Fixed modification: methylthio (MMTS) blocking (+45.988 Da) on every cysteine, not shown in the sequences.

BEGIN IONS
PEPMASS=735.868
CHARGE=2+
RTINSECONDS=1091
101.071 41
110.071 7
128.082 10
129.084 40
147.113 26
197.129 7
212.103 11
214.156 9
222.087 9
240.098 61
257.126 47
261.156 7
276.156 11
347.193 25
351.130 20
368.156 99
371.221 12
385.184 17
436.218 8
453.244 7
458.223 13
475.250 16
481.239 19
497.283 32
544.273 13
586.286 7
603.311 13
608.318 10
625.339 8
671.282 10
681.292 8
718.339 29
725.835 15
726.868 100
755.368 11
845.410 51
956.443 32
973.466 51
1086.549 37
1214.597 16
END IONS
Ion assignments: [(147.113, "y1"), (276.156, "y2"), (347.193, "y3"), (475.250, "y4"), (603.311, "y5"), (845.410, "y7"), (973.466, "y8"), (1086.549, "y9"), (1214.597, "y10"), (257.126, "b2"), (385.184, "b3"), (458.223, "y4-NH3"), (586.286, "y5-NH3"), (956.443, "y8-NH3"), (240.098, "b2-NH3"), (368.156, "b3-NH3"), (481.239, "b4-NH3"), (608.318, "b5-H2O"), (101.071, "a1"), (726.868, "precursor-H2O++")]
Ranked matches:
1. QQQIQNQQQAEK, 99%
Chemical formula: C59H99N21O23 | Matched intensity: 72% | Bond coverage: 9 of 11 | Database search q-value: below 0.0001 | Organism: Gallus gallus

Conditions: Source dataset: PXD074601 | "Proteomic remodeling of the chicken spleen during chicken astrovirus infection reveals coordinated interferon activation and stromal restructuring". The sample material stems from Gallus gallus. Sample details: strain: specific-pathogen-free White Leghorn; material: spleen; time: 4 days post-infection. The sample was digested using trypsin. Source instrument: Q Exactive.